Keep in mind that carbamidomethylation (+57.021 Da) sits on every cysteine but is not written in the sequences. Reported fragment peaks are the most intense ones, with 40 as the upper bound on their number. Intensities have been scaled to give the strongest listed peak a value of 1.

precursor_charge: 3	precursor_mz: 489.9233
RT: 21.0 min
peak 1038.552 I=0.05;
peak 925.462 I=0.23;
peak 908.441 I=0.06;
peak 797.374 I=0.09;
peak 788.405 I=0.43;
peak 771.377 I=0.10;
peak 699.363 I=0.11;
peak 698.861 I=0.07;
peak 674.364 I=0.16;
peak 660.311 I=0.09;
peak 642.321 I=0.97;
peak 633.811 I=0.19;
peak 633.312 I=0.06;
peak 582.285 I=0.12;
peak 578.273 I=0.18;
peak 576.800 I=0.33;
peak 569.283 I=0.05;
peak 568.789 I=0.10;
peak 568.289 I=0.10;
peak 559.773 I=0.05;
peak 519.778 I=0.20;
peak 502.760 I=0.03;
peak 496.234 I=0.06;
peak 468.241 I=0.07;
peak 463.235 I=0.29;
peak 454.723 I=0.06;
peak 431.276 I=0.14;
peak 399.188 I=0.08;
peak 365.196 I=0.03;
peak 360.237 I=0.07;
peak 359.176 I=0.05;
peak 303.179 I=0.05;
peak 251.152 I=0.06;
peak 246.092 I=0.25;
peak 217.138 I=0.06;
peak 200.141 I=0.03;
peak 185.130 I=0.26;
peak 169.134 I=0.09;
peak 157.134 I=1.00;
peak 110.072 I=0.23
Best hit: ALMNLHNNEAGRK (0.99)
Modified residues: none | Chemical formula: C60H102N22O19S | Precursor error: +4.7 ppm | Intensity explained: 85% | Bond coverage: 10 of 12 | From protein: Protein Wnt-4 (WNT4, P56705) | Protein positions: 184-196 | Observed mass: 1466.748 Da | Order taken from the database: G11-K13
Ion assignments:
- imm(H), 110.072
- a2, 157.134
- b2, 185.130
- internal-MN, 246.092
- internal-LH, 251.152
- internal-LMN, 359.176
- y3, 360.237
- internal-NLH, 365.196
- y4, 431.276
- b8(2+), 454.723
- y8(2+), 463.235
- internal-MNLH, 496.234
- y9(2+), 519.778
- y10-NH3(2+), 568.289
- y10-NH3(2+) 13C, 568.789
- y10(2+), 576.800
- y11-H2O(2+), 633.312
- y11-NH3(2+), 633.811
- y11(2+), 642.321
- y6, 674.364
- y12(2+), 698.861
- y12(2+) 13C, 699.363
- y7-NH3, 771.377
- y7, 788.405
- b8, 908.441
- y8, 925.462
- y9, 1038.552

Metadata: This sample is of Homo sapiens origin. Protease: trypsin. Spectra were acquired by HCD fragmentation.